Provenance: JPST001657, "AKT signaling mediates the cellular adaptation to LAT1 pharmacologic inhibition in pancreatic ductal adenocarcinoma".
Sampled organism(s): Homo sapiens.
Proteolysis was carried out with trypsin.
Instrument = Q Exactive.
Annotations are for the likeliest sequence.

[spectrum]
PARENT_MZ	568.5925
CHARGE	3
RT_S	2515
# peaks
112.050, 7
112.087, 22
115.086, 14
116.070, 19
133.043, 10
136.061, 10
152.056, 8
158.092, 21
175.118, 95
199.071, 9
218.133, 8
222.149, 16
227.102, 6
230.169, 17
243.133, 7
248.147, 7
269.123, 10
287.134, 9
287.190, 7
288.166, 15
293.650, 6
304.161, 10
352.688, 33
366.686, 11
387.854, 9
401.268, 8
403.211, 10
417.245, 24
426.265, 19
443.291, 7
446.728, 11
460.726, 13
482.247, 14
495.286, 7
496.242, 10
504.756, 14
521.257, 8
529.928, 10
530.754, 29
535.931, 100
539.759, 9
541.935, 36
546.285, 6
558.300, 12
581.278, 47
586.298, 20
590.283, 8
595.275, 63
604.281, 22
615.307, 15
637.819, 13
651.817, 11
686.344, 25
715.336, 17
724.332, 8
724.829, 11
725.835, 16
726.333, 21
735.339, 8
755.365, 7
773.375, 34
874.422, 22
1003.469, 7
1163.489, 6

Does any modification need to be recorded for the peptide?
Reportable modification: yes; a TMT 6/10/11-plex tag on the N-terminus, carbamidomethylation on C3 and phosphorylation on S8.

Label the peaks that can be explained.
y1 +R at 175.118, y2 +E at 304.161, y3 +L at 417.245, y4 +E at 546.285, b1 +[TMT6plex]-G at 287.190, b2 +R at 443.291, b2^2 at 222.149, b4^2 +C[Carbamidomethyl]E at 366.686, b6^2 +TS at 460.726, b7^2 +A at 496.242, y1-NH3 at 158.092, y2-NH3 at 287.134, y5-H3PO4 at 615.307, y6-H3PO4 at 686.344, y7-H3PO4 at 773.375, y8-H3PO4 at 874.422, y9-H3PO4 at 1003.469, y10-H3PO4 at 1163.489, b2-NH3 at 426.265, b3-NH3 at 586.298, b3-NH3^2 at 293.650, b4-NH3 at 715.336, b8-H3PO4^2 at 530.754, b9-H3PO4^2 at 595.275, b10-H3PO4^2 at 651.817, precursor-H3PO4^3 at 535.931, internal-EL at 243.133, Imm-R-NH3 at 112.087, Imm-C(cam) at 133.043, tag ion at 230.169

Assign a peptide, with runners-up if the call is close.
[TMT6plex]-GRC[Carbamidomethyl]ETSAS[Phospho]ELER (high)

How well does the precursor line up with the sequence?
The m/z should be 568.5922 in theory, so the error is +0.5 ppm.

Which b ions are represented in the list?
b1, b2, b4, b6 and b7.